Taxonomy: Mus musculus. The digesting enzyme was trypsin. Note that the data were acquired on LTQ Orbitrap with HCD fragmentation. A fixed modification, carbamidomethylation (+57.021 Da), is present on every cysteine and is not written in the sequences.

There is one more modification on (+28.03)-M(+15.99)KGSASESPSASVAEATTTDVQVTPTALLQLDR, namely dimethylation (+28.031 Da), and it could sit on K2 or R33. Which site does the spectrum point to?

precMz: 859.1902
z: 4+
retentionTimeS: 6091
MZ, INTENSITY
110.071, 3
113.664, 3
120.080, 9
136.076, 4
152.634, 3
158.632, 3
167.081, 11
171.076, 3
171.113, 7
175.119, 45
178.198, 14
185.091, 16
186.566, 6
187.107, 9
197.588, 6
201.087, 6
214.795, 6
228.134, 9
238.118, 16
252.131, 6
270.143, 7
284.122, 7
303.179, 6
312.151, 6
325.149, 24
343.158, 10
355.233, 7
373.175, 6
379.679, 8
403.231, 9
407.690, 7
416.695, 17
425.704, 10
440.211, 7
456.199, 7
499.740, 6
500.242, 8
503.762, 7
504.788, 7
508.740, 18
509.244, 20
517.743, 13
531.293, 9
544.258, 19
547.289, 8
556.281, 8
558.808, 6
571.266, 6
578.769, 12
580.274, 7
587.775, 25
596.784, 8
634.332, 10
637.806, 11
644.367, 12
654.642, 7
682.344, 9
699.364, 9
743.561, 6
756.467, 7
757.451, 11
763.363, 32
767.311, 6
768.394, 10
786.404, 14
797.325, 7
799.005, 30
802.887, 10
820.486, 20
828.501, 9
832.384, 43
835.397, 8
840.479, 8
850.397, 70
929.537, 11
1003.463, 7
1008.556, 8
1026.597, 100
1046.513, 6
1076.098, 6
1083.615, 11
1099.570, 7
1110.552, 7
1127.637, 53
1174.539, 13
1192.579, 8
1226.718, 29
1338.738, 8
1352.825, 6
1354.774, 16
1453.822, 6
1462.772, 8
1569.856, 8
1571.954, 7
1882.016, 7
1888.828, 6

Judged by b8 at 850.397, y9 at 1026.597 and y10 at 1127.637, the fit is to K2 and not to R33. The modification resides on K2; written in full, (+28.03)-M(+15.99)K(+28.03)GSASESPSASVAEATTTDVQVTPTALLQLDR.

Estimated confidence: probable, 90%
Assigned peaks: y1 +R (175.119) | y3 +LD (403.231) | y4 +Q (531.293) | y5 +L (644.367) | y6 +L (757.451) | y7 +A (828.501) | y8 +T (929.537) | y9 +P (1026.597) | y10 +T (1127.637) | y11 +V (1226.718) | y12 +Q (1354.774) | y13 +V (1453.822) | b5 (547.289) | b6 +S (634.332) | b7 +E (763.363) | b8 +S (850.397) | b8 2+ (425.704) | b10 2+ +PS (517.743) | b12 2+ +AS (596.784) | b17 2+ (832.384) | y9-H2O 2+ (504.788) | b7-CH4SO (699.364) | b7-H2O 2+ (373.175) | b8-CH4SO (786.404) | b8-H2O 2+ (416.695) | b10-H2O 2+ (508.740) | b11-H2O 2+ (544.258) | b12-H2O (1174.539) | b12-H2O 2+ (587.775) | b13-NH3 2+ (637.806) | int SP-H2O (167.081) | int VA (171.113) | int SP (185.091) | int SV (187.107) | int AE (201.087) | int VQ (228.134) | int PTA (270.143) | int DVQ (343.158) | int LLQ (355.233) | b10-H2O 2+ 13C (509.244)